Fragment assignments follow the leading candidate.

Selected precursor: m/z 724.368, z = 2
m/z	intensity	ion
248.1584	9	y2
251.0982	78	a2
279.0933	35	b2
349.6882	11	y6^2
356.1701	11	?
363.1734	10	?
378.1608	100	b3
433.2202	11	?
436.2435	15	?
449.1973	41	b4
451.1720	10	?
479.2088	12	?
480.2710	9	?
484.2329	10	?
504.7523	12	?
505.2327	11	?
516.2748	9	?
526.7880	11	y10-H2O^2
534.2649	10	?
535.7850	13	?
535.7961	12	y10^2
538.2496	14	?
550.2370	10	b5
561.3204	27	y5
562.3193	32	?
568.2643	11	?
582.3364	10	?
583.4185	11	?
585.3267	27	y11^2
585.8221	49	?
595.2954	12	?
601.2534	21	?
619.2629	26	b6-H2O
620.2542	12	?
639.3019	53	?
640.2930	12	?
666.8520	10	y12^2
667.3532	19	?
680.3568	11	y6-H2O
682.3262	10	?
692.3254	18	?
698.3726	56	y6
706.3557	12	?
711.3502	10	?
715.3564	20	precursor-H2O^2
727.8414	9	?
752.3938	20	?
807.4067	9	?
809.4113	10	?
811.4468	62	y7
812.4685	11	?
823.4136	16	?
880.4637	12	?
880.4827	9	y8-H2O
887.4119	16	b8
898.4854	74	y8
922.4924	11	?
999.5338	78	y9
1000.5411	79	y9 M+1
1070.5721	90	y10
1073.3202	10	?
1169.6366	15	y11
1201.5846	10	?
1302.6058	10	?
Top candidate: DYVATSIHEAITK, confident, 99%
Modified residues: none | Formula: C64H102N16O22 | Bonds covered: 9 of 12 | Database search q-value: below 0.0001 | Peptide ends: one end was not made by the enzyme | Residues the ladder does not order: E9-I11, T12-K13

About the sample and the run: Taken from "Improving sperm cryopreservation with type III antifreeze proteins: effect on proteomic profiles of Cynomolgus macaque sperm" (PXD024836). Proteins were subjected to digestion with trypsin. The instrument used was timsTOF Pro.